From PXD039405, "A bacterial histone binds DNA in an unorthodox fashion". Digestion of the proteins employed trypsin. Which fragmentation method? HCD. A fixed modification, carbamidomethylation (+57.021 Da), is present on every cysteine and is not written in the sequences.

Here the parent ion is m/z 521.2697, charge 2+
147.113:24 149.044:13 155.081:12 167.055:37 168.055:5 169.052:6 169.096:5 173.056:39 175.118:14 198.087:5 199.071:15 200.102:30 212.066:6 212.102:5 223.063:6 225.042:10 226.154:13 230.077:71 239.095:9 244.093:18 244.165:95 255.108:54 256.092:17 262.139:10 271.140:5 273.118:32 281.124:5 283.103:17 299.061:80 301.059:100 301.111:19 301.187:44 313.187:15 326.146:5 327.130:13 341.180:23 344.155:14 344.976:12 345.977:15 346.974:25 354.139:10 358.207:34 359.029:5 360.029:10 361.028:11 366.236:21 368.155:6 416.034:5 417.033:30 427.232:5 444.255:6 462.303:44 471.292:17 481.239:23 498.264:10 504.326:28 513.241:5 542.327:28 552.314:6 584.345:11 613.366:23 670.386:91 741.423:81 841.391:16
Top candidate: GDGAAGAALNPK - 0.99
Elemental formula: C43H72N14O16; Precursor error: -0.2 ppm; Neutral mass: 1040.525 Da
Explained peaks: {"y1": 147.11, "b2": 173.06, "int(GAA)": 200.10, "b3-H2O": 212.07, "y2-H2O": 226.15, "b3": 230.08, "int(DGA)": 244.09, "y2": 244.17, "int(AAGA)": 271.14, "a4": 273.12, "b4-H2O": 283.10, "b4": 301.11, "int(GAAL)": 313.19, "y3-NH3": 341.18, "b5-H2O": 354.14, "y3": 358.21, "y4": 471.29, "y5": 542.33, "y6": 613.37, "y7": 670.39, "y8": 741.42}